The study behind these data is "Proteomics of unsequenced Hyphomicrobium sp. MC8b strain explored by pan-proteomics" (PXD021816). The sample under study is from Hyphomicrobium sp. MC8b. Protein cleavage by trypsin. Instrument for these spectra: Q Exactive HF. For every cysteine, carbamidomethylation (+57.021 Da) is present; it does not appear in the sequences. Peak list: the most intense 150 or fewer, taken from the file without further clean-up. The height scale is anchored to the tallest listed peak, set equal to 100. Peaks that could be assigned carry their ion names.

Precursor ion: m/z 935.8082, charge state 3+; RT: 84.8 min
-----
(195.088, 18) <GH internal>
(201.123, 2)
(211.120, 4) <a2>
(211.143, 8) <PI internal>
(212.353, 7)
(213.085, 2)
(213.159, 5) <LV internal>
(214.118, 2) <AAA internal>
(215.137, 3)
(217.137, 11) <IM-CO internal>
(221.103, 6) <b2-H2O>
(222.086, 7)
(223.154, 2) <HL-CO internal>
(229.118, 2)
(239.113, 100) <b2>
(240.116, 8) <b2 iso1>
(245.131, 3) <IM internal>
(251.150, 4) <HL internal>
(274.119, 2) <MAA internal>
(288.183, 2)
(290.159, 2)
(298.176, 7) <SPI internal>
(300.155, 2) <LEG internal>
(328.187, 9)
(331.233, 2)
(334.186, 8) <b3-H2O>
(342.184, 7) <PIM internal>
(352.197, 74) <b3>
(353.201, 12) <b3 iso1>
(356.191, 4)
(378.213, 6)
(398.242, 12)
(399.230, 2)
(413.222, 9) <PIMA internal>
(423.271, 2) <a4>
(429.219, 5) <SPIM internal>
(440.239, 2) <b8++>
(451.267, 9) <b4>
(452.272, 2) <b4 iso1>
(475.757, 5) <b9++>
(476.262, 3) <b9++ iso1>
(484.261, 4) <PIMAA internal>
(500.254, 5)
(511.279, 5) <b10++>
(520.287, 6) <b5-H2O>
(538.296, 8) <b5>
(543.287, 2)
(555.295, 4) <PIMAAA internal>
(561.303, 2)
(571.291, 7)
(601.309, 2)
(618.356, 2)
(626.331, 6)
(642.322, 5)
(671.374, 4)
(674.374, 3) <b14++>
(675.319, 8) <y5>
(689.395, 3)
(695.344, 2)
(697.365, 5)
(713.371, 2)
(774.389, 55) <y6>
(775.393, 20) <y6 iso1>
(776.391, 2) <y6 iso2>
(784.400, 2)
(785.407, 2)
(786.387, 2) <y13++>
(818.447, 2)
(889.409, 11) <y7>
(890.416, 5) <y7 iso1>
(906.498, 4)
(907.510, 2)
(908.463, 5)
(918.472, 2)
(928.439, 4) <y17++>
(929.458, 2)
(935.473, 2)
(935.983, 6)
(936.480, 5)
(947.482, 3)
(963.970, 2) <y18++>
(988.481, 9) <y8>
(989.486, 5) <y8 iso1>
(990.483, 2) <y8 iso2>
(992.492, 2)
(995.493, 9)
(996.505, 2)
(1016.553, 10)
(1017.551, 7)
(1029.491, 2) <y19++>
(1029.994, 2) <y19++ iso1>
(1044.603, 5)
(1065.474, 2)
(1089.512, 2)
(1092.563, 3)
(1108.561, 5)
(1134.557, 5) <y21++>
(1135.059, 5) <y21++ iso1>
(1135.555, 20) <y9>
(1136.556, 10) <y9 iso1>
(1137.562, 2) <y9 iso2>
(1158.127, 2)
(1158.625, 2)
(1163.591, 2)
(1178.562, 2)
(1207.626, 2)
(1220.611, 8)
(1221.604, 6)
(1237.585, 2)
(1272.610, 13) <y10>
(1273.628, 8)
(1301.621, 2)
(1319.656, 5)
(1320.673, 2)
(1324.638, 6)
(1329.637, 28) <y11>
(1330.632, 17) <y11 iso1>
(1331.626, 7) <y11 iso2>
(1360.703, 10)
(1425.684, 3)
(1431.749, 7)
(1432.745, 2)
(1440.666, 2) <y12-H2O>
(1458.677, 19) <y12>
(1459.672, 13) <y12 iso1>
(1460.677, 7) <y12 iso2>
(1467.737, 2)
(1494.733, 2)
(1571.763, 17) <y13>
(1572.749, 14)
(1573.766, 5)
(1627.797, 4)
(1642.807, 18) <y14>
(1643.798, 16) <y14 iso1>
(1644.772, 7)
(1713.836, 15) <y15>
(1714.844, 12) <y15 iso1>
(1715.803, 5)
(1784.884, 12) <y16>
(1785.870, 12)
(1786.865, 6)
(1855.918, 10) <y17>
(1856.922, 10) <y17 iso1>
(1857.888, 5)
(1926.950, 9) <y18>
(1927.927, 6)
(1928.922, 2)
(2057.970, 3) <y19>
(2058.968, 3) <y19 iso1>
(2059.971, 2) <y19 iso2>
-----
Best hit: THLVSPIMAAAAALEGHFVDVRS(fo)WQA
Estimated confidence: 85%
Competing matches: none of these, 15%
Mods: formylation on S23
Formula: C126H193N35O36S
Monoisotopic mass: 2804.4068 Da
Precursor error: -1.4 ppm
Backbone bonds with an ion: 19 of 25
Precursor neutral mass: 2804.403 Da
Residues whose order the peaks leave open: T1-H2, P6-I7, R22-A26